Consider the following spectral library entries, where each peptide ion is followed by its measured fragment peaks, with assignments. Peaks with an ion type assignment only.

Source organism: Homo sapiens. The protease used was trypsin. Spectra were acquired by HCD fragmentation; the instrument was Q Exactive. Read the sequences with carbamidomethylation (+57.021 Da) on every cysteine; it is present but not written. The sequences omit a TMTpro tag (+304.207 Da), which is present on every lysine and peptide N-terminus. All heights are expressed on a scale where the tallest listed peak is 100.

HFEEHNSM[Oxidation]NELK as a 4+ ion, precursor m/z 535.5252
102.06 18 imm. E
110.07 58 imm. H
120.08 30 imm. F
221.64 11 b1^2+
249.10 3 EH-H2O internal
252.11 6 HN internal
267.11 5 EH internal
277.12 3 FE internal
295.17 4 b2^2+
305.21 16 intact tag
359.69 6 b3^2+
366.85 7 b6^3+
395.86 9 b7^3+
414.28 12 a1
424.22 8 b4^2+
442.27 31 b1
451.32 100 y1
492.75 22 b5^2+
549.77 21 b6^2+
564.40 29 y2
584.28 11 b7-H2O^2+
589.34 6 b2
593.28 16 b7^2+
675.44 4 y3-H2O
690.39 4 a3
718.39 11 b3
723.82 4 b9^2+
819.43 5 a4
847.43 23 b4
Reliability: confident

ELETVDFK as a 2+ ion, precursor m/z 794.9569
102.06 10 imm. E
120.08 8 imm. F
305.21 41 intact tag
406.26 24 a1
434.26 100 b1
451.32 97 y1
519.35 10 a2
547.34 40 b2
598.39 89 y2
648.39 11 a3
676.38 63 b3
713.41 40 y3
749.44 7 a4
759.42 13 b4-H2O
777.43 51 b4
812.48 15 y4
848.50 11 a5
858.49 12 b5-H2O
876.50 23 b5
913.53 19 y5
991.53 72 b6
1042.57 11 y6
1138.59 14 b7
1155.66 13 y7
Reliability: confident

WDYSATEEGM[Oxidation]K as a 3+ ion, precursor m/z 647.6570
102.06 24 imm. E
136.08 95 imm. Y
141.07 9 SA-H2O internal
159.08 6 SA internal
203.10 13 TE-CO internal
213.09 8 TE-H2O internal
231.10 16 TE internal
305.21 53 intact tag
451.32 100 y1
463.30 9 a1
491.29 21 b1
534.36 13 y2-CH4SO
591.38 39 y3-CH4SO
598.35 7 y2
606.32 95 b2
655.38 21 y3
720.42 16 y4-CH4SO
741.39 10 a3
769.38 43 b3
784.42 5 y4
828.42 7 a4
838.41 30 b4-H2O
856.42 37 b4
899.46 5 a5
909.44 6 b5-H2O
927.45 19 b5
1010.49 10 b6-H2O
Reliability: confident

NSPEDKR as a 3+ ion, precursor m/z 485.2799
112.09 9 imm. R-NH3
158.09 7 y1-NH3
175.12 52 y1
304.21 100 y2^2+
342.13 7 PED internal
361.73 6 y3^2+
419.26 28 b1
478.29 13 a2
488.28 6 b2-H2O
506.29 32 b2
590.39 7 y2-NH3
607.42 13 y2
732.38 13 b4
847.41 33 b5
948.55 5 y5
Reliability: probable